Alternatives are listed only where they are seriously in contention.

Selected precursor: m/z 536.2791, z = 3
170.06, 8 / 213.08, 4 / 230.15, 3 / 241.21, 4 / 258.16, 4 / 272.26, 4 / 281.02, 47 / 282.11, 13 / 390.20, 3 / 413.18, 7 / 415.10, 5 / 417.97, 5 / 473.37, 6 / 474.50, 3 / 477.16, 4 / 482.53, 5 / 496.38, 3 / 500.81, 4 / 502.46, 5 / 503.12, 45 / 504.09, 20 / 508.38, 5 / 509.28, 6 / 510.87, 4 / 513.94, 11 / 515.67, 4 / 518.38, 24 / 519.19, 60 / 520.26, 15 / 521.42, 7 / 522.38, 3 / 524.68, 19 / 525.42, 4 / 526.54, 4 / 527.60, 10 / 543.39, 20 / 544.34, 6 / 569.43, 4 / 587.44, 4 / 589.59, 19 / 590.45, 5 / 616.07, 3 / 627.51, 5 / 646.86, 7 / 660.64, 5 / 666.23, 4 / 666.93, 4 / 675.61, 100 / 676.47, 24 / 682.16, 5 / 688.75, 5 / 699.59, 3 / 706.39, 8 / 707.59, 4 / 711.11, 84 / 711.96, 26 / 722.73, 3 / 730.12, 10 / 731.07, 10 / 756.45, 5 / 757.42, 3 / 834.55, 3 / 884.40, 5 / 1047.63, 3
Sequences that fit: {"WAGDTLEKYPWLK": 0.99}
Modified residues: none | Chemical formula: C78H111N17O20 | Monoisotopic mass: 1605.8191 Da | Explained intensity: 36% | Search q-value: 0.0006 | Neutral mass: 1605.815 Da
What each peak is: 230.15: a2; 258.16: b2; 417.97: y6++; 543.39: y4; 544.34: y4 M+1; 589.59: y9++; 646.86: y10++; 675.61: y11++; 706.39: y5; 707.59: y5 M+1; 711.11: y12++; 731.07: b12++; 834.55: y6

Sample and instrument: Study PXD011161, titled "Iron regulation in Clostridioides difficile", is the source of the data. The sample analysed here came from Clostridioides difficile 050-P50-2011. The sample: material: cells (cytoplasmic proteome); genotype: wild type; treatment: low iron; dose: 0.2 µM iron; time: exponential growth phase; medium: Clostridium difficile minimal medium (CDMM). Cleaved with trypsin. Mass spectrometer LTQ Orbitrap Elite, fragmentation CID. Fragments were measured at unit resolution, so match them within 0.5 m/z.